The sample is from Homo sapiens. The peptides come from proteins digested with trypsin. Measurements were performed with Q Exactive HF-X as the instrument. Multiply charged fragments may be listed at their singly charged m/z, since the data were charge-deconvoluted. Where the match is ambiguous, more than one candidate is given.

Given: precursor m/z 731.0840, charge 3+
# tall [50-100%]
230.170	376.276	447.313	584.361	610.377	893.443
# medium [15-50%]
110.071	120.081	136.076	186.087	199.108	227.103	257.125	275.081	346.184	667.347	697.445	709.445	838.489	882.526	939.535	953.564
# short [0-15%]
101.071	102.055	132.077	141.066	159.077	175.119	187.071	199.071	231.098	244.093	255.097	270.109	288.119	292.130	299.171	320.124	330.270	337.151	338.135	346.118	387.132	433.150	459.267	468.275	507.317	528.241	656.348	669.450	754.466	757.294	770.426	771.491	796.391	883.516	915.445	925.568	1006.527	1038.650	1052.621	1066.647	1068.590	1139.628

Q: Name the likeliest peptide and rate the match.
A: GEPEK[TMT6plex]LGQALTEVYAK[TMT6plex]
Est. probability: 99%

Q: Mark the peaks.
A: 101.071 -> immonium Q | 102.055 -> immonium E | 136.076 -> immonium Y | 159.077 -> a2 | 187.071 -> b2 | 230.170 -> tag ion | 257.125 -> int GQA | 299.171 -> int LGQ | 376.276 -> y1 | 447.313 -> y2 | 584.361 -> int PEK[TMT6plex] | 610.377 -> y3 | 697.445 -> int PEK[TMT6plex]L | 709.445 -> y4 | 754.466 -> int PEK[TMT6plex]LG | 770.426 -> b5 | 838.489 -> y5 | 882.526 -> int PEK[TMT6plex]LGQ | 883.516 -> b6 | 939.535 -> y6 | 1052.621 -> y7 | 1068.590 -> b8 | 1139.628 -> b9

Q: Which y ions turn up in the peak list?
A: y1, y2, y3, y4, y5, y6 and y7.

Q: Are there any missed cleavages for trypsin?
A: Missed cleavage count: 1; located after K5.

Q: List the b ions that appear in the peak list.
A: b2, b5, b6, b8 and b9.

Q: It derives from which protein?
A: Vigilin (HDLBP, Q00341), residues 345 to 360.